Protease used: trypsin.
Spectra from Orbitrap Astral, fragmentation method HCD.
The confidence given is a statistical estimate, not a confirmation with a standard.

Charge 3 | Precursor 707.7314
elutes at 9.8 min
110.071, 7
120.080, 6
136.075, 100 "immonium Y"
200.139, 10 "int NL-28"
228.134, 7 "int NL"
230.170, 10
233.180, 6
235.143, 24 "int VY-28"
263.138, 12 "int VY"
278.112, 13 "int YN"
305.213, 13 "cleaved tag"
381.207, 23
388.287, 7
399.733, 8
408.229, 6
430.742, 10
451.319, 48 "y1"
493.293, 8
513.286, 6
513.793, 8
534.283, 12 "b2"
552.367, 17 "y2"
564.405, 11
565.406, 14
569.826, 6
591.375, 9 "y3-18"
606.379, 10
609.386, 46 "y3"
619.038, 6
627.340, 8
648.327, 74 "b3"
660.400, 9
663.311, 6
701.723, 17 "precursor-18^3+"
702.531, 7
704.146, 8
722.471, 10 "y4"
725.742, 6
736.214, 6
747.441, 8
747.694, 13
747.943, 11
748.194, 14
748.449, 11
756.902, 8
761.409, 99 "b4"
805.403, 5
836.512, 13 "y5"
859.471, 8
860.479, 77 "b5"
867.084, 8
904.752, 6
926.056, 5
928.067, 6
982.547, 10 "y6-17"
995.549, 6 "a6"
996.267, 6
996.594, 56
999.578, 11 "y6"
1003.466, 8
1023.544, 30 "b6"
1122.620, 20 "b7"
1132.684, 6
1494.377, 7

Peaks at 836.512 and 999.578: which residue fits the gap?
Observed difference: 163.066. Matching residue: tyrosine (Y). Residue mass: 163.063.

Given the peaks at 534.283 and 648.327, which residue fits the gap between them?
Difference 114.044, in line with asparagine (N) (residue mass 114.043).

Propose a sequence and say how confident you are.
[TMTpro]-NDNLVYVYNLGTK[TMTpro]
Posterior probability: 99%
Other candidates: -

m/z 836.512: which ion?
m/z 836.512 is y5: the last 5 residues (NLGTK), charge 1+.

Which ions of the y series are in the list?
y1, y2, y3, y4, y5 and y6.

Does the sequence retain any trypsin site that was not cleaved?
No site was missed.

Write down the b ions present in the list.
b2, b3, b4, b5, b6 and b7.